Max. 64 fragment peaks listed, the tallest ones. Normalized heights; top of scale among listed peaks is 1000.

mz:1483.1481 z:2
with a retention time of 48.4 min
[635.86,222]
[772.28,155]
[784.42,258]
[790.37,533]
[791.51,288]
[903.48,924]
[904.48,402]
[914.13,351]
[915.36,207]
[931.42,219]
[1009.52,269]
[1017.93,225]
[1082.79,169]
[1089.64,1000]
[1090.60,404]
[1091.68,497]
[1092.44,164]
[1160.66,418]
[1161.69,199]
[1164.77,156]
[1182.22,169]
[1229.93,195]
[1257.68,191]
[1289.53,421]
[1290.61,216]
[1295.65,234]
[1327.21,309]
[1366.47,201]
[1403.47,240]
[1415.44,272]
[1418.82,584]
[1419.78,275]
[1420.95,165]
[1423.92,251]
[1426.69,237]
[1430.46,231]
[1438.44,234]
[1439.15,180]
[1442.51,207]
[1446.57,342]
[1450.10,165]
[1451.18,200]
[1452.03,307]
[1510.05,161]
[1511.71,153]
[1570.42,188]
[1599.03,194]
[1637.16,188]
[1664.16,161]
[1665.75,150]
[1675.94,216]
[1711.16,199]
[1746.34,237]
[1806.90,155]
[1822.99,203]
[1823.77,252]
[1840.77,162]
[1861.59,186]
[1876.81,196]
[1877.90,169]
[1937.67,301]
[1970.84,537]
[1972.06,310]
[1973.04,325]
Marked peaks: 772.28 = y_6-H2O | 784.42 = b_6 | 790.37 = y_6 | 791.51 = y_6 iso1 | 903.48 = y_7 | 904.48 = y_7 iso1 | 931.42 = b_7 | 1017.93 = y_16 2+ | 1089.64 = y_8 | 1090.60 = y_8 iso1 | 1091.68 = y_17 2+ | 1160.66 = y_9 | 1161.69 = y_9 iso1 | 1229.93 = y_19 2+ | 1289.53 = y_10 | 1418.82 = y_11 | 1419.78 = y_11 iso1 | 1675.94 = y_13 | 1822.99 = y_14 | 1876.81 = b_15 | 1877.90 = b_15 iso1 | 1937.67 = y_15
Proposed sequence: NYTEIYFPDM[Oxidation]QEEEAWLQQC[Carbamidomethyl]AQR
Match probability: 99%
PTMs: oxidation on M10 and carbamidomethylation on C20
Cleavages seen: 12 of 22
Neutral mass: 2964.282 Da

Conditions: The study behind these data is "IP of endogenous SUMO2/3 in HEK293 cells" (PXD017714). Taxon: Homo sapiens. The study identifies endogenously SUMO2/3-modified proteins in HEK293 cells with tetracycline-induced BirA*-glucocorticoid receptor expression. Cells were treated with dexamethasone or ethanol vehicle, combined with heat shock (43 °C) or normal temperature (37 °C), in two biological replicates, and a normal IgG immunoprecipitation served as control. Recorded for this sample: strain: HEK293 Flp-In T-REx; material: cells; genotype: tetracycline-inducible BirA*-glucocorticoid receptor (wild type GR); treatment: vehicle (ethanol); time: 2 h; temperature: 37 °C (no heat shock); extract: SUMO2/3 immunoprecipitation. Digestion: trypsin. Spectra were recorded on LTQ Orbitrap Elite using CID fragmentation. Expect fragment mass errors of up to 0.5 m/z.